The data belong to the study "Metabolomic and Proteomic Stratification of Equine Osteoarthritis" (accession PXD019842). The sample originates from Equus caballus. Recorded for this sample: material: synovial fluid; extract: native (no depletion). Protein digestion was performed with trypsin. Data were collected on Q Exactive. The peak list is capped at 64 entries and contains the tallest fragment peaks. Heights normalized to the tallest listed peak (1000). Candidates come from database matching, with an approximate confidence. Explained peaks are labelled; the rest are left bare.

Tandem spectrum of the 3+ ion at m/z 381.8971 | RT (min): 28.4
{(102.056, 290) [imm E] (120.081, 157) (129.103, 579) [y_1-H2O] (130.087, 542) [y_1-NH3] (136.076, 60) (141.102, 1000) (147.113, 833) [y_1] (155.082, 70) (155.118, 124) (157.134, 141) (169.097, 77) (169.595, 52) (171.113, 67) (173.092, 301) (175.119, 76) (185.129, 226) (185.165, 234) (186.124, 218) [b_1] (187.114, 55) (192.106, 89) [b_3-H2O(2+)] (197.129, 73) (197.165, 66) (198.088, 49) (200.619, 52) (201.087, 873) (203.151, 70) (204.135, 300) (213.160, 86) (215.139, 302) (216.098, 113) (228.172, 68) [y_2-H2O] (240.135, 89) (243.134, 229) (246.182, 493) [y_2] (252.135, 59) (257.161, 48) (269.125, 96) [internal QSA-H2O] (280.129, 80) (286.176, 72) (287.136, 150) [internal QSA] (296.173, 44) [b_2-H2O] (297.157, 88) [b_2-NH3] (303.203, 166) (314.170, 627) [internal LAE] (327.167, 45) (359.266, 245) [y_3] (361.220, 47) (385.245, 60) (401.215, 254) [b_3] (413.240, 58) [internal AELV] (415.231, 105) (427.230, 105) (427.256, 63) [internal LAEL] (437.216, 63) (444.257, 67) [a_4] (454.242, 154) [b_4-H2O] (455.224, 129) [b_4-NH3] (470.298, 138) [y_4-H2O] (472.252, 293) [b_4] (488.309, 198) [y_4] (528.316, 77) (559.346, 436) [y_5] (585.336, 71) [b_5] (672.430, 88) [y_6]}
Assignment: [Carbamidomethyl]-KQSALAELVK
Confidence in the match: 75%
Lower-ranked matches: -
Measured neutral mass: 1142.669 Da